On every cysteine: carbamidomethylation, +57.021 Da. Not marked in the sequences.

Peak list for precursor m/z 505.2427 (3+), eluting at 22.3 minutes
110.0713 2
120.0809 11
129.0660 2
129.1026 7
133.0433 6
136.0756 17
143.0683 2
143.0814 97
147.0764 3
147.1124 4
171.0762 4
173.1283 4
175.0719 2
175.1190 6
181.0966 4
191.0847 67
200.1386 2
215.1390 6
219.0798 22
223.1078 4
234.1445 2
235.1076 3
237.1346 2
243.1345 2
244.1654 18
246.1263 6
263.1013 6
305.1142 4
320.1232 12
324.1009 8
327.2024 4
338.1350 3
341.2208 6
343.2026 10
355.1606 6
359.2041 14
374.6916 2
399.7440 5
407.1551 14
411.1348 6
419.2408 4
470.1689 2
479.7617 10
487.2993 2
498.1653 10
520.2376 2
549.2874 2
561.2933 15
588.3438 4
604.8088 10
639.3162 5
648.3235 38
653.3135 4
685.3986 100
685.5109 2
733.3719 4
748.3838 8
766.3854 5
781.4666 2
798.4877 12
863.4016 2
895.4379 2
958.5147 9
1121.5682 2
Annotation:
| m/z | ion |
|---|---|
| 175.1190 | y(1) +R |
| 359.2041 | y(3) +PS |
| 487.2993 | y(4) +K |
| 588.3438 | y(5) +T |
| 685.3986 | y(6) +P |
| 343.2026 | y(6)++ |
| 798.4877 | y(7) +I |
| 399.7440 | y(7)++ |
| 958.5147 | y(8) +C |
| 479.7617 | y(8)++ |
| 1121.5682 | y(9) +Y |
| 561.2933 | y(9)++ |
| 604.8088 | y(10)++ +S |
| 648.3235 | y(11)++ +S |
| 219.0798 | b(2) +SM |
| 639.3162 | y(11)-H2O++ |
| 191.0847 | a(2) |
| 147.0764 | internal-SS-CO |
| 175.0719 | internal-SS |
| 320.1232 | internal-SSY-H2O |
| 324.1009 | internal-YC |
| 327.2024 | internal-PTK |
| 338.1350 | internal-SSY |
| 411.1348 | internal-SYC |
| 498.1653 | internal-SSYC |
| 133.0433 | imm(C(cam)) |
| 136.0756 | imm(Y) |
Proposed sequence: SMSSYCIPTKPSR
Probability correct: 99%
Mods: only the fixed ones | Theoretical neutral mass: 1512.7065 Da | Precursor error: -0.1 ppm | Matched intensity: 61% | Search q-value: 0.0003 | Protein: Calcium-transporting ATPase (PSYICH_LOCUS15424, A0A9P0DBF1) | Protein positions: 492-504 | Observed mass: 1512.706 Da

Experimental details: The biological material was derived from Psylliodes chrysocephalus. Experimental condition: material: whole body, adult females (pool of 4). enzyme=trypsin. Mass spectrometer Q Exactive, fragmentation HCD.